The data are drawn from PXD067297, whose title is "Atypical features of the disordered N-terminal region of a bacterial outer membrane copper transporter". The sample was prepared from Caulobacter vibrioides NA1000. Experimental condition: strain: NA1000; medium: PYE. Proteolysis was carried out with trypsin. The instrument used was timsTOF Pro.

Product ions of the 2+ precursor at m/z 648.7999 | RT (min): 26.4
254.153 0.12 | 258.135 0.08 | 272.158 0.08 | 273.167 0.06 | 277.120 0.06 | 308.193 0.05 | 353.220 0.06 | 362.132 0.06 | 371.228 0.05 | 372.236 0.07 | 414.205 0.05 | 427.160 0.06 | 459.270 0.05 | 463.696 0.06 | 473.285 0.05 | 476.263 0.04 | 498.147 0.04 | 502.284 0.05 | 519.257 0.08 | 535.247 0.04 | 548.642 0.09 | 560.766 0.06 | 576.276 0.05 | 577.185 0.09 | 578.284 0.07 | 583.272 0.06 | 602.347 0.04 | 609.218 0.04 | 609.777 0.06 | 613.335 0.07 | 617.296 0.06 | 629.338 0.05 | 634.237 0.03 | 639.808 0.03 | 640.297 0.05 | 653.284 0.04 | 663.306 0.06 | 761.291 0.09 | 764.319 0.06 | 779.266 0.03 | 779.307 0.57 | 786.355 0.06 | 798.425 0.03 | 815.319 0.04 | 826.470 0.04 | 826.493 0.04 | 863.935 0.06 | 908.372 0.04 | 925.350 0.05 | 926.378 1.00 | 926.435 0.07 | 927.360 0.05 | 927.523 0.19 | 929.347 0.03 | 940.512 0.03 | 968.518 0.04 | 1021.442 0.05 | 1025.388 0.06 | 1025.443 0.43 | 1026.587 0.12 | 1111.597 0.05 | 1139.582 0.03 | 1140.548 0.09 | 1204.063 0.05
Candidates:
  GTIVFEDEDGSK 0.90
Modifications: none
Backbone bonds with an ion: 3 of 11
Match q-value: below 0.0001
Protein: Lysine--tRNA ligase (lysS, B8GXH3)
Observed mass: 1295.585 Da
Order taken from the database: G1-I3, E6-K12
Peaks accounted for: {"b3-H2O": 254.153, "b3": 272.158, "internal FE": 277.120, "b4-H2O": 353.220, "b4": 371.228, "y8^2": 463.696, "y10-H2O^2": 560.766, "b6-H2O": 629.338, "p-H2O^2": 639.808, "p-NH3^2": 640.297, "y7-H2O": 761.291, "y7": 779.307, "y8-H2O": 908.372, "y8": 926.378, "y9": 1025.443}